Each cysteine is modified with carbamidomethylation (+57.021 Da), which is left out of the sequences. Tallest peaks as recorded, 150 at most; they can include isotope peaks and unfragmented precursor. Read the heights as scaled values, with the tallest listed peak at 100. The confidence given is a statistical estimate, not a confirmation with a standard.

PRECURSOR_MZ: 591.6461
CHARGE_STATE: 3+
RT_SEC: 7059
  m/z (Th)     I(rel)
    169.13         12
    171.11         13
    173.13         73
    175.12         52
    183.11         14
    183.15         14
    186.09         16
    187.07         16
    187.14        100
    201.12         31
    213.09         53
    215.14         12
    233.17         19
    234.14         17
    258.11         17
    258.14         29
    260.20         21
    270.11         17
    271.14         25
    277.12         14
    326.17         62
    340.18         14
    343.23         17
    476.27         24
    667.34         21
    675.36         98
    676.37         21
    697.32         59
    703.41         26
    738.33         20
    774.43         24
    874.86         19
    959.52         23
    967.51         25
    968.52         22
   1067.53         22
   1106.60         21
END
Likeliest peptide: AAQPDLAFGQVAQEISK
Certainty: 0.90
Mods: none | Elemental formula: C78H125N21O26 | Monoisotopic mass: 1771.9105 Da | Error: +3.4 ppm | Intensity explained: 31% | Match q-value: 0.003 | From protein: HMG box domain-containing protein (THAPSDRAFT_36592, B8LC25) | Residues: 31-47 | Order not shown by the fragments: A1-Q3, P4-A7, G9-Q10, A12-Q13, E14-I15, S16-K17
Fragment matches: {"234.14": "y2", "271.14": "b3", "326.17": "PDL internal", "476.27": "y4", "667.34": "b7", "675.36": "y6", "676.37": "y6 isotope", "774.43": "y7", "959.52": "y9", "1106.60": "y10"}

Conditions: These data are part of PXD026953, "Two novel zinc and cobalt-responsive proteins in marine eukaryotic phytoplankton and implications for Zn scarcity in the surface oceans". The study asks how marine diatoms respond at the proteome level to scarce zinc and cobalt, and identifies two Zn/Co responsive proteins (ZCRP-A and ZCRP-B). In this dataset, Thalassiosira pseudonana cultures grown with added zinc (no cobalt) or with a range of added cobalt (no zinc) were analysed by label-free global proteomics. Recorded for this sample: organism: Thalassiosira pseudonana; strain: CCMP1335; material: whole cells; treatment: cobalt added (no zinc); time: log phase; medium: EDTA-buffered trace metal seawater medium. Digestion was done with trypsin. Data acquired on Q Exactive.